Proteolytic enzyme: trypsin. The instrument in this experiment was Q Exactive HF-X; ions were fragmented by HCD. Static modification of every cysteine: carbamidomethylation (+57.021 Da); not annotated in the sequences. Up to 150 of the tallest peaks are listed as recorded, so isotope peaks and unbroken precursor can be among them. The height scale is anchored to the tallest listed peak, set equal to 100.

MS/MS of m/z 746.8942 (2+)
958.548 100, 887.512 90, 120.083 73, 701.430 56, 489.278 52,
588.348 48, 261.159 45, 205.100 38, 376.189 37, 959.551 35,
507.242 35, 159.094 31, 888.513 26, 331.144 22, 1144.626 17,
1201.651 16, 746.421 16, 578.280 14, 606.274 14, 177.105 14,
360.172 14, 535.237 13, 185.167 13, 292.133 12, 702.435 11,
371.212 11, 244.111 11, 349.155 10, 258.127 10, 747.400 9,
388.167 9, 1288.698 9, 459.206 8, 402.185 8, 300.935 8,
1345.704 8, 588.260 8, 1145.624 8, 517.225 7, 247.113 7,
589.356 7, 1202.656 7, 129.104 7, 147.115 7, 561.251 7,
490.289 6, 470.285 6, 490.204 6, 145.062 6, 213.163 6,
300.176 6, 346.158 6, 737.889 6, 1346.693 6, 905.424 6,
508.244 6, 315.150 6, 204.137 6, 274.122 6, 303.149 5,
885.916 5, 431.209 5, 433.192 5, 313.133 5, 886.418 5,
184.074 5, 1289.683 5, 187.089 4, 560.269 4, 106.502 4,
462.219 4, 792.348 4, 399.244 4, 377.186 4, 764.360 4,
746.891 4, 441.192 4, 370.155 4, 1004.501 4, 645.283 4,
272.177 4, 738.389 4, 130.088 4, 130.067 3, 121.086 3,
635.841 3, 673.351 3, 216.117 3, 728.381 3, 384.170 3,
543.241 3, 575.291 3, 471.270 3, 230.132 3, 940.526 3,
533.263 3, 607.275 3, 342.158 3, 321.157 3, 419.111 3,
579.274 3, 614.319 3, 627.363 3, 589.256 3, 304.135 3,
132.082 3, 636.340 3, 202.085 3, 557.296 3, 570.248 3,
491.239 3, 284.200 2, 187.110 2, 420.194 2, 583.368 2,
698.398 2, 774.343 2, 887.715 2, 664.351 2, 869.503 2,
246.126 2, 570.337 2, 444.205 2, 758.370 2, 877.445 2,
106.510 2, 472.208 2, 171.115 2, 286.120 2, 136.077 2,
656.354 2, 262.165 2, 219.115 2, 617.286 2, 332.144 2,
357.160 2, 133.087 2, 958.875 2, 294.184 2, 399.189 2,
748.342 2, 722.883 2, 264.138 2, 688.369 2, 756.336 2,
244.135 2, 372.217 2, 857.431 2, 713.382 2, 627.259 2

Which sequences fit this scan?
{"FGSGWAWLVLDGGK": "near certain, 99%"}

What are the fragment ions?
120.08,F immonium
121.09,F immonium 13C
129.10,y1-H2O
130.09,y1-NH3
145.06,GS internal
147.12,y1
159.09,W immonium
177.11,a2
184.07,GSG-H2O internal
185.17,LV-CO internal
187.09,b2-H2O
187.11,y2-NH3
202.09,GSG internal
204.14,y2
205.10,b2
213.16,LV internal
216.12,GW-CO internal
230.13,WA-CO internal
244.11,GW internal
244.14,y3-NH3
258.13,WA internal
261.16,y3
262.17,y3 13C
264.14,a3
272.18,WL-CO internal
274.12,b3-H2O
292.13,b3
300.18,WL internal
315.15,GWA internal
321.16,a4
331.14,b4-H2O
332.14,b4-H2O 13C
349.16,b4
371.21,AWL internal
372.22,AWL internal 13C
376.19,y4
388.17,GSGW internal
399.24,WLV internal
402.19,SGWA internal
444.21,WAW internal
470.29,AWLV internal
489.28,y5
507.24,a5
508.24,a5 13C
517.23,b5-H2O
535.24,b5
557.30,WAWL internal
570.34,y6-H2O
578.28,a6
588.26,b6-H2O
588.35,y6
589.36,y6 13C
606.27,b6
607.28,b6 13C
635.84,y12-H2O++
636.34,y12-H2O++ 13C
664.35,y13-H2O++
673.35,y13++
701.43,y7
702.44,y7 13C
737.89,parent-H2O++
738.39,parent-H2O++ 13C
746.89,parent++
764.36,a7
774.34,b7-H2O
792.35,b7
869.50,y8-H2O
887.51,y8
888.51,y8 13C
940.53,y9-H2O
958.55,y9
959.55,y9 13C
1004.50,b9
1144.63,y10
1145.62,y10 13C
1201.65,y11
1202.66,y11 13C
1288.70,y12
1345.70,y13